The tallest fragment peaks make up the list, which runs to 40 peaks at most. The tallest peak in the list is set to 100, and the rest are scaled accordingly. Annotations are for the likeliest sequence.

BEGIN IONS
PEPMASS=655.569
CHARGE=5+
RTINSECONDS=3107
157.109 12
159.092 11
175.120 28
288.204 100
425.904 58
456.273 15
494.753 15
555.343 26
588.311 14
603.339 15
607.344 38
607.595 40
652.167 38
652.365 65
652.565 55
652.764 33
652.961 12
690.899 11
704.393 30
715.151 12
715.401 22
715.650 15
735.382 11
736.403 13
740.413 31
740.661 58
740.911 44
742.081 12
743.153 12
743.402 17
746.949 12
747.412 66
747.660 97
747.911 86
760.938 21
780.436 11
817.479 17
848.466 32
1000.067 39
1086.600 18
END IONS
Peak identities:
y1-18: 157.11
W immonium: 159.09
y1: 175.12
y2: 288.20
y10^3+: 425.90
b3: 456.27
b4: 555.34
y5: 588.31
prec-17^5+: 652.17
prec-17^5+ M+1: 652.37
prec-17^5+ M+2: 652.57
prec-17^5+ M+3: 652.76
b11^2+: 704.39
y6: 735.38
b12^2+: 760.94
b13^2+: 817.48
y7: 848.47
b16^2+: 1000.07
Assignment: RWLVPGWRLGWILIHDRRDIFGNEIR
Certainty: 90%
Alternatives: none
Modified residues: none | Explained intensity: 48% | From protein: Tyrosine aminotransferase (TAT, P17735) | Species: Homo sapiens

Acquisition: Sample source (organism): Homo sapiens. Digestion: trypsin. Precursors were fragmented using HCD.